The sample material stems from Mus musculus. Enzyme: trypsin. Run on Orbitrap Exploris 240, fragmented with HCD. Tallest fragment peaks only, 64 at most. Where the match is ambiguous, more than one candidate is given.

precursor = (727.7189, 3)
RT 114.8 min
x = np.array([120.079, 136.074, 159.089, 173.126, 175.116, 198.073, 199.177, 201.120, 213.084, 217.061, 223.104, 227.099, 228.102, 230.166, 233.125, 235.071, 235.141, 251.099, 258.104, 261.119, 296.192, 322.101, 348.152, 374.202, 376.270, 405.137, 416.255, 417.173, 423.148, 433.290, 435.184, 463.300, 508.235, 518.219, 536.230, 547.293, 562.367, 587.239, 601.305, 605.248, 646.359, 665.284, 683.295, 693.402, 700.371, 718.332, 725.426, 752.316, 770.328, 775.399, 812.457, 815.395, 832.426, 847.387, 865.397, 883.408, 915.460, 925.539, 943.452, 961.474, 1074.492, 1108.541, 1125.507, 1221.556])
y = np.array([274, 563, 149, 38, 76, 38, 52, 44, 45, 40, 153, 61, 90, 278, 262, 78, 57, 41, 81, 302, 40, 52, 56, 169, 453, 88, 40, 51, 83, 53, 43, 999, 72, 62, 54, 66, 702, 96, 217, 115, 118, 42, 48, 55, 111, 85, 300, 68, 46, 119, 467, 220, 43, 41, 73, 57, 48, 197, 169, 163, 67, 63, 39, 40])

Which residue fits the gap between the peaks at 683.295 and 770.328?
The distance between the peaks is 87.033, which fits the residue mass of serine (S), 87.032.

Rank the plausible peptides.
TSSM(+15.99)IFSIPYIISYVSK(+229.16)
Match confidence: near certain
Alternatives: none found

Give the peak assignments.
376.270 (y1+), 463.300 (y2+), 562.367 (y3+), 725.426 (y4+), 812.457 (y5+), 925.539 (y6+), 423.148 (b4+), 536.230 (b5+), 683.295 (b6+), 770.328 (b7+), 883.408 (b8+), 258.104 (b3-H2O+), 405.137 (b4-H2O+), 518.219 (b5-H2O+), 665.284 (b6-H2O+), 752.316 (b7-H2O+), 865.397 (b8-H2O+), 1125.507 (b10-H2O+), 508.235 (a5+), 173.126 (internal SI-CO), 201.120 (internal SI), 217.061 (internal SM(+15.99)-H2O), 223.104 (internal SY-CO), 233.125 (internal PY-CO), 235.071 (internal SM(+15.99)), 251.099 (internal SY), 261.119 (internal PY), 322.101 (internal SSM(+15.99)), 348.152 (internal SM(+15.99)I), 374.202 (internal IPY), 435.184 (internal SSM(+15.99)I), 120.079 (imm F), 136.074 (imm Y), 230.166 (intact tag)

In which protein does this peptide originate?
Oxaloacetate tautomerase FAHD1, mitochondrial (Fahd1, Q8R0F8), residues 159 to 175.